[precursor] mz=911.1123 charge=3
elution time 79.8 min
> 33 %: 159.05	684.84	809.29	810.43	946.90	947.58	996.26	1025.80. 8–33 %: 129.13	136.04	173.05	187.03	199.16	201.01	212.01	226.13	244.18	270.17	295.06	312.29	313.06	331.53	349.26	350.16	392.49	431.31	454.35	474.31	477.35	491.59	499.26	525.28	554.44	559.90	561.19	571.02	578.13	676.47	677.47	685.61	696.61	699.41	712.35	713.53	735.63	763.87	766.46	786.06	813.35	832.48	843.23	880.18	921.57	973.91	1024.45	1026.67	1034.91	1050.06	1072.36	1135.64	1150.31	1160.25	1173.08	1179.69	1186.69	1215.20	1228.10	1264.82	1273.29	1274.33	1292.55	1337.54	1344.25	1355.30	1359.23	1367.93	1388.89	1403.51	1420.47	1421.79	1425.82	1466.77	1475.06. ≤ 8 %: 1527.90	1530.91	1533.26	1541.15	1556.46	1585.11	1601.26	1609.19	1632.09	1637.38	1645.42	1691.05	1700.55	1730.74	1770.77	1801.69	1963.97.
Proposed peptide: SVPGALDKDLNSLEDTEDGVDLVSSR
Confidence: 85%
Mods: none | Elemental formula: C113H187N31O47 | Monoisotopic mass: 2730.3196 Da | Explained intensity: 19% | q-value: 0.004 | Protein's organism: Mus musculus
Interpreted peaks:
349.26 → y3 +SSR
561.19 → y5 +LV
676.47 → y6 +D
832.48 → y8 +GV
947.58 → y9 +D
474.31 → y9^2
1292.55 → y12 +DTE
1963.97 → y18
1273.29 → y24^2
187.03 → b2 +SV
525.28 → b6
244.18 → y2-H2O
431.31 → y4-NH3
1179.69 → b12-H2O
159.05 → a2
1421.79 → y13 or b14-H2O

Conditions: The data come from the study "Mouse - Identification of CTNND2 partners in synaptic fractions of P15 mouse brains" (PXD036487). Origin (species): Mus musculus. Sample conditions: strain: Swiss; material: brain synaptic membrane fraction; time: postnatal day 15. Protease for the digest: trypsin. MS instrument: Orbitrap Fusion | fragmentation: HCD. Fragment tolerance: 0.5 m/z.